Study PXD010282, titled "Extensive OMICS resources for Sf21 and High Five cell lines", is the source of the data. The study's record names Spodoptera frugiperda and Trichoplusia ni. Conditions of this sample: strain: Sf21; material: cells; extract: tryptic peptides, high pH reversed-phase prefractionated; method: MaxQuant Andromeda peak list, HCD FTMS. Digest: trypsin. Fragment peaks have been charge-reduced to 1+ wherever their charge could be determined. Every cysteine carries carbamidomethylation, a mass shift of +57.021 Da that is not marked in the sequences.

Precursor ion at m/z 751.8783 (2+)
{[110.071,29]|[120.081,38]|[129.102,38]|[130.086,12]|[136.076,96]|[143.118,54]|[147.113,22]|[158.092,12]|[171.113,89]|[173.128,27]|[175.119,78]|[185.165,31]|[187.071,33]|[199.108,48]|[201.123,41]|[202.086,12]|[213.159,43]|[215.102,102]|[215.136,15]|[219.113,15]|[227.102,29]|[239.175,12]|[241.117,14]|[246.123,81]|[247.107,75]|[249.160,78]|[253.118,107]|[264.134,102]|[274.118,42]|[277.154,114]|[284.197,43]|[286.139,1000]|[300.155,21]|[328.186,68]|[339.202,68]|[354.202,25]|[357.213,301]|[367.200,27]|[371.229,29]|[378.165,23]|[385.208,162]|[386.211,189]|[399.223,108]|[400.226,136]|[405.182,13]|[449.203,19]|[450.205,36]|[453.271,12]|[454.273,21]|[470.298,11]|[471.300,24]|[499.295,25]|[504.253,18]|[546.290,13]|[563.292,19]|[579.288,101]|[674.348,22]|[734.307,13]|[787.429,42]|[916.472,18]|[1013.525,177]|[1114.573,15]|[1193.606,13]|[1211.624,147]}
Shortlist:
#1 QYPTPELQEELR (high, 99%)
PTMs: none | Elemental formula: C66H103N17O23 | Precursor mass error: +0.5 ppm | Bonds covered: 8 of 11 | Measured neutral mass: 1501.742 Da | Termini: one end was not made by the enzyme | Order not fixed by the main ion series: Q1-Y2, E9-L11
Assignments: 1013.525 = y8, 1211.624 = y10, 264.134 = a2, 136.076 = imm. Y, 175.119 = y1, 787.429 = y6, 274.118 = b2-H2O, 674.348 = y5, 916.472 = y7, 1114.573 = y9, 1193.606 = y10-H2O, 546.290 = y4, 158.092 = y1-NH3